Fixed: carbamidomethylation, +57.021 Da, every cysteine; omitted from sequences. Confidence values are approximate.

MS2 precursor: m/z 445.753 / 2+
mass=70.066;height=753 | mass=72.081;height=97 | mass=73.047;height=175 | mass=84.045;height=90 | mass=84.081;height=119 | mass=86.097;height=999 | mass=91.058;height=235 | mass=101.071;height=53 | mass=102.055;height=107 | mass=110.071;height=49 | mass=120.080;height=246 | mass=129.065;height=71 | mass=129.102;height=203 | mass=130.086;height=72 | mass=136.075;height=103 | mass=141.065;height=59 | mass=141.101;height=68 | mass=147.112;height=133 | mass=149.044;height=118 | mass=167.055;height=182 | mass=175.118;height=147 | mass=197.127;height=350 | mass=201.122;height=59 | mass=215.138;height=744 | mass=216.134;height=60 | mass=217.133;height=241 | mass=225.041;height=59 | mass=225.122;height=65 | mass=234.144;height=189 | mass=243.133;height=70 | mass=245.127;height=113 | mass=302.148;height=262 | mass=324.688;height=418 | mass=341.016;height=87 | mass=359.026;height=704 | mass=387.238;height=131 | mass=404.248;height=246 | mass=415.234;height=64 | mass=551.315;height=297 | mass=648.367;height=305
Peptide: ELPFGLSK (confident)
PTMs: none
Elemental formula: C42H67N9O12
Theoretical neutral mass: 889.4909 Da
Explained intensity: 69%
Bond coverage: 5 of 7
Protein match: Uncharacterized protein (PHATRDRAFT_46187, B7G0C7)
Residues: 115-122
Precursor neutral mass: 889.491 Da
Residues whose order the peaks leave open: E1-L2, G5-L6
Fragment ions: 70.066 -> imm. P; 84.045 -> imm. E-H2O; 84.081 -> imm. K-NH3; 86.097 -> imm. L/I; 102.055 -> a1; 120.080 -> imm. F; 129.102 -> y1-H2O; 130.086 -> y1-NH3; 147.112 -> y1; 201.122 -> internal LS; 215.138 -> a2; 216.134 -> y2-H2O; 217.133 -> internal PF-CO; 225.122 -> b2-H2O; 234.144 -> y2; 243.133 -> b2; 245.127 -> internal PF; 302.148 -> internal PFG; 324.688 -> y6^2; 404.248 -> y4; 415.234 -> internal LPFG; 551.315 -> y5; 648.367 -> y6

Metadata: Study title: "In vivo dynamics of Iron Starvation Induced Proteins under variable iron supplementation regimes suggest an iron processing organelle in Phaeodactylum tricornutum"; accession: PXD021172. The sample under study is from Phaeodactylum tricornutum. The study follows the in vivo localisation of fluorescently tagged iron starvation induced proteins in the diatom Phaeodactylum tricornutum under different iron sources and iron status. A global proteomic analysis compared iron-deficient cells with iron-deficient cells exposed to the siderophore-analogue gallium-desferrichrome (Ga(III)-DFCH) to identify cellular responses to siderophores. Conditions of this sample: material: cells. Protein digestion was performed with trypsin. Run on Q Exactive Plus.